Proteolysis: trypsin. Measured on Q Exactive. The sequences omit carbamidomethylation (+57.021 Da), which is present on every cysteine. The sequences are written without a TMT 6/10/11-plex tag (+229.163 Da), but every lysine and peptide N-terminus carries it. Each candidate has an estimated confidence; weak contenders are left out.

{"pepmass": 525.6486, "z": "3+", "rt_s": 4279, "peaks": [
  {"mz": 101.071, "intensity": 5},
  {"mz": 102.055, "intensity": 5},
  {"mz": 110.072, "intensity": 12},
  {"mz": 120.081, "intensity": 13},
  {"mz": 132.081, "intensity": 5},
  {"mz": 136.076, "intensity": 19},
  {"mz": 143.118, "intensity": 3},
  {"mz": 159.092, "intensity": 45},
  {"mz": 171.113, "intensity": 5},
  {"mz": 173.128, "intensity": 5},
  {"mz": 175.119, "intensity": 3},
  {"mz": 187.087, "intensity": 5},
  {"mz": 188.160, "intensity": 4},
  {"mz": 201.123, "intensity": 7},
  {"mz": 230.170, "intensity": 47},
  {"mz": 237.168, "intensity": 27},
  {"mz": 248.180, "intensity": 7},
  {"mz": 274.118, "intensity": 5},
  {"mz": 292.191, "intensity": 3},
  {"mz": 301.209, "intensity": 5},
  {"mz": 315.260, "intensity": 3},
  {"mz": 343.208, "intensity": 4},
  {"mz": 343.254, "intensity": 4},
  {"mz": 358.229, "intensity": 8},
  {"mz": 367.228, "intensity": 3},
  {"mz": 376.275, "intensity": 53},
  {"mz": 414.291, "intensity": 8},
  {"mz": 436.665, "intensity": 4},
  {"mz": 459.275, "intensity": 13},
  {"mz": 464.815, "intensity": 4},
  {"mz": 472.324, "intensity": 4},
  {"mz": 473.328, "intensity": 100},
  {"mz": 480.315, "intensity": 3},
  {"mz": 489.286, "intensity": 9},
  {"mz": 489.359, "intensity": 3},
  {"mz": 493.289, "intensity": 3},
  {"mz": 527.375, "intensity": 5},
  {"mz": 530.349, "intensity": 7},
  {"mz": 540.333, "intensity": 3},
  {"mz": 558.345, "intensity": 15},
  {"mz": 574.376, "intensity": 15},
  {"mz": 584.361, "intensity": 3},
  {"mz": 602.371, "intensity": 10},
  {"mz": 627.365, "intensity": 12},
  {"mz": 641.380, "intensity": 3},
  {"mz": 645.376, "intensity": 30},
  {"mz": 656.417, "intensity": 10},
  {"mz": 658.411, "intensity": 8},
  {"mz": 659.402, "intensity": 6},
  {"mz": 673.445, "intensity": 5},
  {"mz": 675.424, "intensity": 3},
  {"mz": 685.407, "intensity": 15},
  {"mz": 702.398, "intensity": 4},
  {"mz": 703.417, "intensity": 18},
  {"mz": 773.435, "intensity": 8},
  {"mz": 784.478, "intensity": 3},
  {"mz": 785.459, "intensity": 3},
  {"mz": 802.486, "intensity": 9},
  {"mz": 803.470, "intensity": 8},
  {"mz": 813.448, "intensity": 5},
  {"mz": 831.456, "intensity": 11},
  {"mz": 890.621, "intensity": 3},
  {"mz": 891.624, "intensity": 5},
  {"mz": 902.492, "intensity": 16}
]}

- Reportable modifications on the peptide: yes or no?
  No, nothing to report.

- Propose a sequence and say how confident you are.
  QTVSWAVTPK (confidence 99%)

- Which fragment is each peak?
  376.275 → y1
473.328 → y2
237.168 → y2(2+)
574.376 → y3
673.445 → y4
358.229 → b1
459.275 → b2
558.345 → b3
645.376 → b4
831.456 → b5
902.492 → b6
656.417 → y4-NH3
540.333 → b3-H2O
627.365 → b4-H2O
813.448 → b5-H2O
530.349 → a3
143.118 → int. AV-CO
171.113 → int. AV
173.128 → int. TV-CO
201.123 → int. TV
274.118 → int. SW
101.071 → imm. Q
159.092 → imm. W
230.170 → cleaved tag